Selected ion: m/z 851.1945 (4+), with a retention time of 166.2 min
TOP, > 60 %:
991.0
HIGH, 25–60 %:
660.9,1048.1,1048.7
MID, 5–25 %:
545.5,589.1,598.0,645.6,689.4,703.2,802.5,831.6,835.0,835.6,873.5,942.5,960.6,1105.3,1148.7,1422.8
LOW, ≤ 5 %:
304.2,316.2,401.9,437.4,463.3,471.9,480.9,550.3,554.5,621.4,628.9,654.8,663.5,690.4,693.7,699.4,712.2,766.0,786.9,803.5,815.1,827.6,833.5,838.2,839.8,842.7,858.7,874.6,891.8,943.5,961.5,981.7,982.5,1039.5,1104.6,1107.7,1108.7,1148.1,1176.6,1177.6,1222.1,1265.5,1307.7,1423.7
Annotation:
y13(2+): 835.0
y14(2+) +L: 891.8
y16(2+) +PT: 991.0
y16(3+): 660.9
y17(2+) +D: 1048.1
y18(2+) +L: 1104.6
y19(2+) +S: 1148.1
b4: 689.4
b5 +I: 802.5
b6 +A: 873.5
b7 +S: 960.6
b8 +F: 1107.7
b9(2+) +S: 598.0
b10 +L: 1307.7
b11 +D: 1422.8
y16-H2O(2+): 981.7
b9-H2O: 1176.6
y3-NH3 or b8-H2O(2+): 545.5
b4 M+1: 690.4
b5 M+1: 803.5
b6 M+1: 874.6
b7 M+1: 961.5
b8 M+1: 1108.7
b11 M+1: 1423.7
Candidates, best first: {"[+229.1629]-SENEIASFSLDPTLPSVESQHQITEGK[+229.1629]": "high, 99%"}
Monoisotopic mass: 3400.7404 Da | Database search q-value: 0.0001 | Taxon: Homo sapiens | Neutral mass: 3400.749 Da

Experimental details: Origin (species): Homo sapiens. Recorded for this sample: run type: fraction series; strain: Jurkat; material: cells; health: T-cell acute lymphoblastic leukemia cell line; time: 4 hours; tmt channels: vehicle (DMSO) x3, ALV1 1 µM, ALV2 1 µM; fraction: 19. The digestion used trypsin. Fragmentation by CID; spectra measured on Orbitrap Fusion Lumos. Fragment m/z values are accurate only to about 0.5.